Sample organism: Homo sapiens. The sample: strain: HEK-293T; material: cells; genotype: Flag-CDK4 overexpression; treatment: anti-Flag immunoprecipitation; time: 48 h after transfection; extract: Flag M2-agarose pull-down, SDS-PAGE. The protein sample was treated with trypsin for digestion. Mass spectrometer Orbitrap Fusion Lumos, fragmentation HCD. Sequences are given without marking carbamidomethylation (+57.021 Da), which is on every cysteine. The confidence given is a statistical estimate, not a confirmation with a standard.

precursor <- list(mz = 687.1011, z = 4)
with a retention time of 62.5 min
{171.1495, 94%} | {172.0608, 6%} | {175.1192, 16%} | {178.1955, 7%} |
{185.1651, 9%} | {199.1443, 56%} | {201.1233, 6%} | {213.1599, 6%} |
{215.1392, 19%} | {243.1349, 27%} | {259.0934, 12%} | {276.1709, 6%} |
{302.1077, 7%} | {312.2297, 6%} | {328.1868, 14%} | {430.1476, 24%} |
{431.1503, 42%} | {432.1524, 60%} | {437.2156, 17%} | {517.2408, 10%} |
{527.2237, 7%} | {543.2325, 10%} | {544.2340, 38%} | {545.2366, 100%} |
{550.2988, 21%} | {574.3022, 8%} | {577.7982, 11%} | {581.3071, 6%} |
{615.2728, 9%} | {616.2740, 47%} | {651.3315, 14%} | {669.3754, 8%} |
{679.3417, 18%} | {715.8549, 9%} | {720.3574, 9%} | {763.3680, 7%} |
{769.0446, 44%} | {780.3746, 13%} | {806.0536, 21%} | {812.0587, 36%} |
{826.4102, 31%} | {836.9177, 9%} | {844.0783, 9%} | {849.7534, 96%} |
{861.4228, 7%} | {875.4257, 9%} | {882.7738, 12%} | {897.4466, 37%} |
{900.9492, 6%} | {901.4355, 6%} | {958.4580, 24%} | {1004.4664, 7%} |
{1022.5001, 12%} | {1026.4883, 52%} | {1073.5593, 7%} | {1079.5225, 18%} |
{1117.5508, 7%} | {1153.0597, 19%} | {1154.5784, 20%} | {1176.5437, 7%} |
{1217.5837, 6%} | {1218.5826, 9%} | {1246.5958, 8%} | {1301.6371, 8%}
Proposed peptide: VVIEFNKDQLEEFKEAFELFDR [firm, 99%]
Formula: C127H189N29O39
Monoisotopic mass: 2744.3697 Da
Mass error: +2.0 ppm
Matched intensity: 60%
Cleavages seen: 20 of 21
From protein: Myosin light chain 6B (MYL6B, P14649)
Species: Homo sapiens
Order not shown by the fragments: F20-D21
Peak labels: 171.1495 -> a2, 175.1192 -> y1, 185.1651 -> int. VI-28, 199.1443 -> b2, 213.1599 -> int. VI, 215.1392 -> int. IE-28, 243.1349 -> int. IE, 259.0934 -> int. EE, 276.1709 -> int. FK, 312.2297 -> b3, 437.2156 -> y3, 550.2988 -> y4, 577.7982 -> y9^2, 651.3315 -> y10^2, 679.3417 -> y5, 715.8549 -> y11^2, 769.0446 -> y18^3, 780.3746 -> y12^2, 812.0587 -> y19^3, 826.4102 -> y6, 836.9177 -> y13^2, 849.7534 -> y20^3, 882.7738 -> y21^3, 897.4466 -> y7, 900.9492 -> y14^2, 958.4580 -> y15^2, 1022.5001 -> y16^2, 1026.4883 -> y8, 1073.5593 -> b9, 1079.5225 -> y17^2, 1153.0597 -> y18^2, 1154.5784 -> y9, 1217.5837 -> y19^2